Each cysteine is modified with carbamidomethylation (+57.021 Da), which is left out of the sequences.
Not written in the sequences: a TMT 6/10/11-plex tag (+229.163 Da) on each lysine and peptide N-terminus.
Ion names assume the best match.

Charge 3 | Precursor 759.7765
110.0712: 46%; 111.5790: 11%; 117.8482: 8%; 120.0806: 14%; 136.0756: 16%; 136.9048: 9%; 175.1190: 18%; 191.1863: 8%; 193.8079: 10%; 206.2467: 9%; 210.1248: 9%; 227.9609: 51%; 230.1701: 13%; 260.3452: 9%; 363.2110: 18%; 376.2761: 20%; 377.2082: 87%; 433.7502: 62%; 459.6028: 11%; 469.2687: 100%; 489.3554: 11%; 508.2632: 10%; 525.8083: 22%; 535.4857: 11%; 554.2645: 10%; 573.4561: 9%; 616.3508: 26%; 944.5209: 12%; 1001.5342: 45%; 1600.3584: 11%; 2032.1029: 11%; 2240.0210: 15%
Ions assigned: 175.12 is y1, 944.52 is y9, 1001.53 is y10, 616.35 is b4, 377.21 is b5²⁺, 433.75 is b6²⁺, 469.27 is b7²⁺, 525.81 is b8²⁺, 110.07 is imm(H), 230.17 is cleaved tag
Best hit: TLGDHLALLIGAIGENATIR (90%)
Elemental formula: C98[13C]4H174N27[15N]O30
Precursor error: +0.9 ppm
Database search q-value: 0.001
Precursor neutral mass: 2276.308 Da

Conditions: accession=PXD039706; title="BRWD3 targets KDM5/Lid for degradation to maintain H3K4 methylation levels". The sample under study is from Drosophila melanogaster. Sample details: material: embryos; time: 18-24 h after egg laying; extract: anti-HA immunoprecipitation; mixed conditions: BRWD3-HA IP and Oregon-R control IP, 3 replicates each. Enzymatic digestion was performed using trypsin. Note that the data were acquired on Orbitrap Fusion with HCD fragmentation.